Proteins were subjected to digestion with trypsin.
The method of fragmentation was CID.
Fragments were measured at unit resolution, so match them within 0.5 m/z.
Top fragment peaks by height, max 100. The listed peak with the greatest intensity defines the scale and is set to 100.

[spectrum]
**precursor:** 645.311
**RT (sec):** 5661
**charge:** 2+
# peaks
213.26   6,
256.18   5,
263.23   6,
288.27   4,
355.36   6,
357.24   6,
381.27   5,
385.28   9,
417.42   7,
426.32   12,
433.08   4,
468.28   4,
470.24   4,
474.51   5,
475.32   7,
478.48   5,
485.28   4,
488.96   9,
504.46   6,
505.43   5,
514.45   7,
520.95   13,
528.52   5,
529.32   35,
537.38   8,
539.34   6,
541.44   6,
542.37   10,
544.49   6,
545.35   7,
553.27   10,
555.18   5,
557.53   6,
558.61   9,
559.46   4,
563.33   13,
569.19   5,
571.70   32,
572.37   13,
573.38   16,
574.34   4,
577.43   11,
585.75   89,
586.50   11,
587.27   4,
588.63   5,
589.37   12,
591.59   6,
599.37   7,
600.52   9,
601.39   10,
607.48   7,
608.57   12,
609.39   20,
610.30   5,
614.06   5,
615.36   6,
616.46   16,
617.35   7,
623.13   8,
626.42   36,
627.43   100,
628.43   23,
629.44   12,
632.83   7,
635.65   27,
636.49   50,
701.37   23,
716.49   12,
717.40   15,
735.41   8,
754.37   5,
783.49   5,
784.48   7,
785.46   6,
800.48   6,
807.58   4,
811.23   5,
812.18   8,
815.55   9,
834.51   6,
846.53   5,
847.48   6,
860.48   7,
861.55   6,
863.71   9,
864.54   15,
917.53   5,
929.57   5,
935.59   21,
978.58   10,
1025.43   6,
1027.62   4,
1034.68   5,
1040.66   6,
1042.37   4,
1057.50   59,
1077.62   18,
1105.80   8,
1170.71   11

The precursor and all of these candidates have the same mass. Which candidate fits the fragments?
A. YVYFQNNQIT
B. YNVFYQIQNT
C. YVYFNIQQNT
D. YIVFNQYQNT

Answer: A (YVYFQNNQIT).

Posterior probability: 99%
Ions assigned: b8 1057.50, precursor-18(2+) 636.49, b5 701.37, b4 573.38, y7 864.54, y6 717.40, y5-17 572.37, y5 589.37, b3 426.32, b9 1170.71, b6 815.55, y4 475.32, a4 545.35, y7-17 847.48, b2 263.23, b7 929.57, y7-18 846.53, y8 1027.62, b4+i 574.34